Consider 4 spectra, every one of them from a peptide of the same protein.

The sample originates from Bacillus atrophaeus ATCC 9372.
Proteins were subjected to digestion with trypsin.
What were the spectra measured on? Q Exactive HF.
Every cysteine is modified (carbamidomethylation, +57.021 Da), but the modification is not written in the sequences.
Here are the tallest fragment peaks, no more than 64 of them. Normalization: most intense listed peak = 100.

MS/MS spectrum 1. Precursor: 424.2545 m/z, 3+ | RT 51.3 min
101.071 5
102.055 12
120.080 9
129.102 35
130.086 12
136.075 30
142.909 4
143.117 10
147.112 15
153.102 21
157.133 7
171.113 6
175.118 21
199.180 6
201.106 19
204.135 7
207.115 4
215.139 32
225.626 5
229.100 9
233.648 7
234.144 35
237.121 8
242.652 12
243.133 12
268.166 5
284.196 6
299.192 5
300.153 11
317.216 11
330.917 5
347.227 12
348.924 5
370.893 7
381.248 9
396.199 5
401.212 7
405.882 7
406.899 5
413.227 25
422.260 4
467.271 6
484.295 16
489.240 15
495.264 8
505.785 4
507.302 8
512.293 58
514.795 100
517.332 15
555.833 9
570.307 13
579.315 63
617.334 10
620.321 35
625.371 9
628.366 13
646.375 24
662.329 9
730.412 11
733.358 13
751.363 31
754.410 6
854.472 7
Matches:
1) QRQVIEGIISK	secure
Peaks accounted for: a1 at 101.071, imm E at 102.055, y1-H2O at 129.102, y1-NH3 at 130.086, y1 at 147.112, b3++ at 207.115, y2 at 234.144, internal GII at 284.196, internal IEG at 300.153, y3 at 347.227, b3-NH3 at 396.199, b3 at 413.227, a4 at 484.295, b4-NH3 at 495.264, b4 at 512.293, y5 at 517.332, b5 at 625.371, y6-H2O at 628.366, y6 at 646.375, b6 at 754.410

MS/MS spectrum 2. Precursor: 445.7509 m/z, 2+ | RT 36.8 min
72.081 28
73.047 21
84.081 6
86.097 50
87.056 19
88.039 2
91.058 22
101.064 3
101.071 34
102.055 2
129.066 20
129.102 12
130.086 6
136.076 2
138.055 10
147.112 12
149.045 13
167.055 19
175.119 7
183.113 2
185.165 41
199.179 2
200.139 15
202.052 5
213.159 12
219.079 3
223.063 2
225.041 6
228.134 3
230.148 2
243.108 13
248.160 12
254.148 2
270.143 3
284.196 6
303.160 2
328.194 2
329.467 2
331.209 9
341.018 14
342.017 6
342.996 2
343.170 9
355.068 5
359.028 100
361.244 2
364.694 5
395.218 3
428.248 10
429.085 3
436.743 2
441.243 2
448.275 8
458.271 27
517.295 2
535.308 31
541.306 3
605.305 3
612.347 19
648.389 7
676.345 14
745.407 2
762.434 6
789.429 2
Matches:
1) GANISSITK	secure
Peaks accounted for: imm K-NH3 at 84.081, imm L/I at 86.097, imm N at 87.056, a2 at 101.071, b2 at 129.066, y1-H2O at 129.102, y1-NH3 at 130.086, y1 at 147.112, y2-H2O at 230.148, b3 at 243.108, y2 at 248.160, y3 at 361.244, precursor-H2O++ at 436.743, y4 at 448.275, y5-H2O at 517.295, y5 at 535.308, y6 at 648.389, y7-NH3 at 745.407, y7 at 762.434
Looks chimeric with: VIAM(ox)PSVR (2+), giving y1 at 175.119, b2 at 213.159, b3 at 284.196, y4 at 458.271, y5 at 605.305, y6 at 676.345, y7 at 789.429

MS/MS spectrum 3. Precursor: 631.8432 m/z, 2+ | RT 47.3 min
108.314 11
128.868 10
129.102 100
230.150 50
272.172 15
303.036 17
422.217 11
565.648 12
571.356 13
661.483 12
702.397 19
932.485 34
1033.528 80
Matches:
1) TKTTEMVSIPR	secure
Peaks accounted for: b2 at 230.150, y2 at 272.172, y5 at 571.356, y6 at 702.397, y8 at 932.485, y9 at 1033.528

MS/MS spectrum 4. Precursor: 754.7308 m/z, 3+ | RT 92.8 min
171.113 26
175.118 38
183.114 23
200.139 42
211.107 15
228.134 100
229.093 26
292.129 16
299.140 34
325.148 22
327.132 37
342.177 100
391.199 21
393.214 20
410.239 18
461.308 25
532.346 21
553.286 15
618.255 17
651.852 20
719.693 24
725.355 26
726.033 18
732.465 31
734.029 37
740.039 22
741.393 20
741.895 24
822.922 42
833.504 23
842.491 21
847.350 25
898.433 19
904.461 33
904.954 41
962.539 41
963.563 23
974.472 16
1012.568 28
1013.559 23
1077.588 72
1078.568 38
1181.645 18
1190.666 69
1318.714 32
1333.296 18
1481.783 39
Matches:
1) INNIYYYQLDETSLASVKK	probable
Peaks accounted for: a2 at 200.139, b2-NH3 at 211.107, b2 at 228.134, internal NN at 229.093, internal YQ at 292.129, internal YY-CO at 299.140, b3-NH3 at 325.148, internal YY at 327.132, b3 at 342.177, internal NIY at 391.199, y4 at 461.308, y5 at 532.346, internal YYYQ at 618.255, y7 at 732.465, y13++ at 741.393, y13++ isotope at 741.895, y14++ at 822.922, y8 at 833.504, y15++ at 904.461, y9 at 962.539, y10 at 1077.588, y11 at 1190.666, y12 at 1318.714, y13 at 1481.783

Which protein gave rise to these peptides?
Polyisoprenyl-teichoic acid--peptidoglycan teichoic acid transferase TagU (tagU, A0ABM5M1T4).

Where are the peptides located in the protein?
TKTTEMVSIPR (96-106), QRQVIEGIISK (214-224), GANISSITK (225-233), INNIYYYQLDETSLASVKK (280-298).

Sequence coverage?
The covered part amounts to 50 of 305 residues (16%).